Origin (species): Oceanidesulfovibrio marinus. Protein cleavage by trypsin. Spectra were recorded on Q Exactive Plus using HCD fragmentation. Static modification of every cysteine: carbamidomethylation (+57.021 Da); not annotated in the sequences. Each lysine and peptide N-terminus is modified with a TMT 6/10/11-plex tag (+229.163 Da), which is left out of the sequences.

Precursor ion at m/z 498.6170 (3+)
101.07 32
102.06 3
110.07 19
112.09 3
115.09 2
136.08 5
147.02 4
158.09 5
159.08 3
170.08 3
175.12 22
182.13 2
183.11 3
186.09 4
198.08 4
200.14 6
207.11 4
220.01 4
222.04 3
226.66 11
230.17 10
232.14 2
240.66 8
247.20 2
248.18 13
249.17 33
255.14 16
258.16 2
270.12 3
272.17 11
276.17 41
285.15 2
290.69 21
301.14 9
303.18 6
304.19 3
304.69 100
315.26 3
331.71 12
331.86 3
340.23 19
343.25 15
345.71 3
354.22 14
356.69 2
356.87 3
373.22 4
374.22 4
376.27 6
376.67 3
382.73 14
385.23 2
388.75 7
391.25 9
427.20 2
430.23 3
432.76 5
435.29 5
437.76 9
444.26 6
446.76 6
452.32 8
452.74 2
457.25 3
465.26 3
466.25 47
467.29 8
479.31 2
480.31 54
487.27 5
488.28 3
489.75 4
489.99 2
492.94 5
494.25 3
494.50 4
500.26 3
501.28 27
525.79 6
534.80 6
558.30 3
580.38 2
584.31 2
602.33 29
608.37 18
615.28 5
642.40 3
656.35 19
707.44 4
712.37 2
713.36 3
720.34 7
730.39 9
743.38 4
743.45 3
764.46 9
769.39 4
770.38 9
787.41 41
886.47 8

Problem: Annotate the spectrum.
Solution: y(1) at 175.12 | y(2) at 272.17 | y(3) at 373.22 | y(4) at 444.26 | y(5) at 501.28 | y(6) at 602.33 | y(7) at 730.39 | y(8) at 787.41 | y(9) at 886.47 | b(1) at 343.25 | b(2) at 480.31 | b(2)²⁺ at 240.66 | b(3) at 608.37 | b(3)²⁺ at 304.69 | b(4) at 707.44 | b(4)²⁺ at 354.22 | b(5) at 764.46 | b(5)²⁺ at 382.73 | b(6)²⁺ at 446.76 | y(1)-NH3 at 158.09 | y(2)-NH3 at 255.14 | y(6)-H2O at 584.31 | y(7)-H2O at 712.37 | y(7)-NH3 at 713.36 | y(7)-H2O²⁺ at 356.69 | y(8)-H2O at 769.39 | y(8)-NH3 at 770.38 | b(4)-NH3²⁺ at 345.71 | b(5)-NH3²⁺ at 374.22 | b(6)-H2O²⁺ at 437.76 | b(7)-H2O²⁺ at 488.28 | a(1) at 315.26 | a(2) at 452.32 | a(3) at 580.38 | precursor-NH3³⁺ at 492.94 | int TG at 159.08 | int GQ at 186.09 | int QVG at 285.15 | imm Q at 101.07 | imm H at 110.07 | imm R-NH3 at 112.09 | intact tag at 230.17

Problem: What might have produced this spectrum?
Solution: LHQVGQTGATPR
Match probability: 0.99

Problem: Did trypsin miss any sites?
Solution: None present.

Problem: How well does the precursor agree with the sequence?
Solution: Theoretical m/z = 498.6177, thus error = -1.4 ppm.

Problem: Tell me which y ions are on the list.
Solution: y1, y2, y3, y4, y5, y6, y7, y8 and y9.